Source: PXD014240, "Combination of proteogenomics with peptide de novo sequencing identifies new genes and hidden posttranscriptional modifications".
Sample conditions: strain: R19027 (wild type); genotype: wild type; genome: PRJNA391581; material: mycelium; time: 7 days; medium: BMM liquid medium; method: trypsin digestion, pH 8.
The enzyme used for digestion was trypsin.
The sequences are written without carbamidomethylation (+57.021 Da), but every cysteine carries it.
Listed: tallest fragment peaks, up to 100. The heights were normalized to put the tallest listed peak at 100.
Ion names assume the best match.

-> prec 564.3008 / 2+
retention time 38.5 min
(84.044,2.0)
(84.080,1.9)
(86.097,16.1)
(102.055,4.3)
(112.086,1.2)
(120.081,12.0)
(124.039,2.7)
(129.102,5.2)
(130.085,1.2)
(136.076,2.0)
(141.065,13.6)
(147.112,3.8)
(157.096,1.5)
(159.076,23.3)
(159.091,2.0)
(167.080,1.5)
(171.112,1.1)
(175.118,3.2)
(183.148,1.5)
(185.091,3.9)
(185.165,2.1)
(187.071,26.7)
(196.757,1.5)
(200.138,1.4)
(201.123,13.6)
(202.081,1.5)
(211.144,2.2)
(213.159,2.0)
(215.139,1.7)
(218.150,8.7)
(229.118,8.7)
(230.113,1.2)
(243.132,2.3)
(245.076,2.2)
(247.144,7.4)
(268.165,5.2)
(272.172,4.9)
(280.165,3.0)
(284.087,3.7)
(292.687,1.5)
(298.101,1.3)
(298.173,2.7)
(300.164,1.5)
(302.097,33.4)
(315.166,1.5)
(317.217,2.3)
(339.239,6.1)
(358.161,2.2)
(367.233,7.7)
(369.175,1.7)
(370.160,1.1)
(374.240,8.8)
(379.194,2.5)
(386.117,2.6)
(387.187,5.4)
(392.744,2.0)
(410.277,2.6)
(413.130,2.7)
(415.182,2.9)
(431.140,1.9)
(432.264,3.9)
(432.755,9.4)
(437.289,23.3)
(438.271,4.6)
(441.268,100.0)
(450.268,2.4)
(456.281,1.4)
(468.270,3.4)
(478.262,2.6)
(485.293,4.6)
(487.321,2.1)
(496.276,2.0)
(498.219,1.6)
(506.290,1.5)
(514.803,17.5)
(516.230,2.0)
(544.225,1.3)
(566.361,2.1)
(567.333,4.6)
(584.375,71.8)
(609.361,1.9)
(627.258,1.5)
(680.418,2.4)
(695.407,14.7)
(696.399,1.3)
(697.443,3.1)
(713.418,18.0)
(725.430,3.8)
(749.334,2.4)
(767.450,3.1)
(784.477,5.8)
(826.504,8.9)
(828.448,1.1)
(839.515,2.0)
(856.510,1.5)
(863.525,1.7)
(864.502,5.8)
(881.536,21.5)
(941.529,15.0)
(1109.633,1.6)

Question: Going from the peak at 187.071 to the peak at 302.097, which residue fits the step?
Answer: Spacing 115.026 -> aspartate (D), residue mass 115.027.

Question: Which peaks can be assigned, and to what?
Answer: 147.112 = y1; 218.150 = y2; 317.217 = y3; 374.240 = y4; 487.321 = y5; 584.375 = y6; 713.418 = y7; 826.504 = y8; 941.529 = y9; 187.071 = b2; 302.097 = b3; 415.182 = b4; 544.225 = b5; 129.102 = y1-H2O; 130.085 = y1-NH3; 200.138 = y2-H2O; 201.123 = y2-NH3; 695.407 = y7-H2O; 284.087 = b3-H2O; 159.076 = a2; 387.187 = a4; 516.230 = a5; 157.096 = internal GV; 171.112 = internal LG; 183.148 = internal PL-CO; 211.144 = internal PL; 215.139 = internal LE-CO; 229.118 = internal DL; 243.132 = internal LE; 245.076 = internal ED; 268.165 = internal PLG; 358.161 = internal EDL; 367.233 = internal PLGV; 438.271 = internal PLGVA; 84.044 = imm E-H2O; 84.080 = imm K-NH3; 86.097 = imm L/I; 102.055 = imm E

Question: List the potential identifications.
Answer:
1. GEDLEPLGVAK 99%

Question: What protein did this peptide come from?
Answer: Probable electron transfer flavoprotein subunit beta (SMACR_04787, A0A8S9A5B2), residues 161 to 171.

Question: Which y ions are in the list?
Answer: y1, y2, y3, y4, y5, y6, y7, y8 and y9.

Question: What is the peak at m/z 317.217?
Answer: mz=317.217; ion=y3; description=the last 3 residues (VAK), charge 1+